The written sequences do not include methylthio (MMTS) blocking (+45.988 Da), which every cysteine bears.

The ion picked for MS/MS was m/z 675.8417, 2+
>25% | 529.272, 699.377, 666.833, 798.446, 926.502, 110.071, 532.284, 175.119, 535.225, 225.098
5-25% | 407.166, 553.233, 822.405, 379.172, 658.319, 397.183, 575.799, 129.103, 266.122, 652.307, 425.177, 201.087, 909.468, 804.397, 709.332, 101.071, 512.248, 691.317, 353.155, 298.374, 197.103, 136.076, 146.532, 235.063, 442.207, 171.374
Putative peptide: EASHQVGIPQER (firm, 99%)
Modified residues: none
Elemental formula: C56H91N19O20
Explained intensity: 87%
Bonds covered: 8 of 11
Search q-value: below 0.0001
Neutral mass: 1349.669 Da
Peak annotations: Q immonium at 101.071; H immonium at 110.071; y1 at 175.119; int SH-CO at 197.103; b2 at 201.087; int SH at 225.098; int HQ at 266.122; int SHQ at 353.155; a4 at 397.183; b4-H2O at 407.166; b4 at 425.177; y4-NH3 at 512.248; y4 at 529.272; y9++ at 532.284; b5-H2O at 535.225; b5 at 553.233; y10++ at 575.799; b6 at 652.307; p-H2O++ at 666.833; b7-H2O at 691.317; y6 at 699.377; b7 at 709.332; y7 at 798.446; b8-H2O at 804.397; b8 at 822.405; y8 at 926.502

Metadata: The sample originates from Diaphorina citri. Proteins were digested with trypsin. Instrument of acquisition: Q Exactive.